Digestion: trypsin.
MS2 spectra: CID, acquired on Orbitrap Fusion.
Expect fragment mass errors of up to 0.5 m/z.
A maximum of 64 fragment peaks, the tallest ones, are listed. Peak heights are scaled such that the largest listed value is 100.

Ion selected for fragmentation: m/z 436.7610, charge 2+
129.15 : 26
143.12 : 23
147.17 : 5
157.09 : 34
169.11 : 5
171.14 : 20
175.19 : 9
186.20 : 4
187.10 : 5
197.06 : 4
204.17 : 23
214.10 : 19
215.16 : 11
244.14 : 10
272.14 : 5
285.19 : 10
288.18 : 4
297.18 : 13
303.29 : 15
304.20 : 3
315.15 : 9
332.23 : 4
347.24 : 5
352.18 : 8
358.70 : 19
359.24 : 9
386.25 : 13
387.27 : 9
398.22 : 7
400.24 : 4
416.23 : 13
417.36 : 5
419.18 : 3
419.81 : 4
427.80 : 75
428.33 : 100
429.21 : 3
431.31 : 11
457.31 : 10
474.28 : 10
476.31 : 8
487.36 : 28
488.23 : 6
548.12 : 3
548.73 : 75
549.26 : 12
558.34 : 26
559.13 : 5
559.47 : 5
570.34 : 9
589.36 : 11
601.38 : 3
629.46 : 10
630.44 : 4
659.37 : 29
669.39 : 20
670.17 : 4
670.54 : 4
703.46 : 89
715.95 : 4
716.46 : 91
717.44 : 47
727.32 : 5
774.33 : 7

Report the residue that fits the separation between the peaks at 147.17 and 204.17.
A difference of 57.00 is observed; it matches glycine (G), residue mass 57.02.

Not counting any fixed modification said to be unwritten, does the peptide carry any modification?
Nope.

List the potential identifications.
GVSAAALVGK
Probability: 99%

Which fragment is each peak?
mz,ion
129.15,a2 or y1-H2O
147.17,y1
157.09,b2
186.20,y2-H2O
187.10,y2-NH3
204.17,y2
244.14,b3
285.19,y3-H2O
297.18,b4-H2O
303.29,y3
315.15,b4
358.70,y8++
386.25,b5
398.22,y4-H2O
416.23,y4
417.36,y4 13C
427.80,precursor-H2O++
457.31,b6
487.36,y5
488.23,y5 13C
558.34,y6
570.34,b7
629.46,y7
630.44,y7 13C
669.39,b8
716.46,y8
717.44,y8 13C